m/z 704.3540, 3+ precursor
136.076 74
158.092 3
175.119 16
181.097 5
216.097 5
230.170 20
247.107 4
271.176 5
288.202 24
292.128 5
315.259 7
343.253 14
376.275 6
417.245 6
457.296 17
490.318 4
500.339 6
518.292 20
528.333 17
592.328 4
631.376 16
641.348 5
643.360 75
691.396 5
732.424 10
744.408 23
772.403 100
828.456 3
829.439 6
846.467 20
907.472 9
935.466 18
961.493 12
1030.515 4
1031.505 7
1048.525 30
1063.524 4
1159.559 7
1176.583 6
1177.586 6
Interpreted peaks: {"772.403": "b5", "643.360": "b4", "136.076": "Y immonium", "1048.525": "y9", "288.202": "y2", "744.408": "a5", "230.170": "intact tag", "518.292": "y4", "846.467": "y7", "935.466": "b6", "528.333": "b3", "457.296": "b2", "175.119": "y1", "631.376": "y5", "343.253": "b1", "961.493": "y8", "732.424": "y6", "907.472": "a6", "315.259": "a1", "1031.505": "y9-NH3", "1159.559": "y10-NH3", "417.245": "y3", "1177.586": "y10 isotope", "1176.583": "y10", "829.439": "y7-NH3", "500.339": "a3", "292.128": "internal YQ", "271.176": "y2-NH3", "216.097": "internal QS", "1063.524": "b7", "1030.515": "y9-H2O", "158.092": "y1-NH3", "828.456": "y7-H2O"}
Likeliest peptide: [TMT6plex]-INADEYQSDNTLTELR - confident, 99%
Mods: a TMT 6/10/11-plex tag on the N-terminus; Formula: C86[13C]4H144N23[15N]O34; Explained intensity: 95%; Cleavages seen: 15 of 15; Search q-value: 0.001; Precursor neutral mass: 2110.040 Da; Residues the ladder does not order: none

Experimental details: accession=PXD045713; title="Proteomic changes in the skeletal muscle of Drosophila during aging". Origin (species): Drosophila melanogaster. The enzyme used for digestion was trypsin. Instrument: Orbitrap Fusion; fragmentation: HCD.